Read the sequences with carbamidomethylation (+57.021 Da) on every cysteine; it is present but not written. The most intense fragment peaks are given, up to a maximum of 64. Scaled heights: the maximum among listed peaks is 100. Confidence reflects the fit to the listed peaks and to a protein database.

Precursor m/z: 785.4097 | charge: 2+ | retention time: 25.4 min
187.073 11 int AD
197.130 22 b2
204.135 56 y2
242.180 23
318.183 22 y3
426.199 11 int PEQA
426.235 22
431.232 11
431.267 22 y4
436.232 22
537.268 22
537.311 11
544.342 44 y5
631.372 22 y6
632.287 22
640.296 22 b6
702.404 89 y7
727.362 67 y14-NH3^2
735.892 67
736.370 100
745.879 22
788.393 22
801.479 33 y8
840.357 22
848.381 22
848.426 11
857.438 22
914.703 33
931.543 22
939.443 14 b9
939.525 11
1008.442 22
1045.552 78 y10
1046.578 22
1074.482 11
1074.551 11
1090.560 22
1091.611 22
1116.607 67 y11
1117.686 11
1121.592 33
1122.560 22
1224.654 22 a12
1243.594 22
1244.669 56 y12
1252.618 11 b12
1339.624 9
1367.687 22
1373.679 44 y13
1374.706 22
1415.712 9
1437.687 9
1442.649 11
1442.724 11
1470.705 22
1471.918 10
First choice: VPEQADEVASILNGK [very strong, 99%]
Chemical formula: C67H112N18O25 | Explained intensity: 47% | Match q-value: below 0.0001 | Residues the ladder does not order: V1-P2, G14-K15

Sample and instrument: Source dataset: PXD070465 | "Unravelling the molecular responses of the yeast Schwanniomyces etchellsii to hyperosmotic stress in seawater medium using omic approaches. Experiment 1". Sample conditions: organism: Schwanniomyces etchellsii; strain: CECT 11406; material: yeast cells. Digestion was done with trypsin. Instrument for these spectra: TripleTOF 6600+.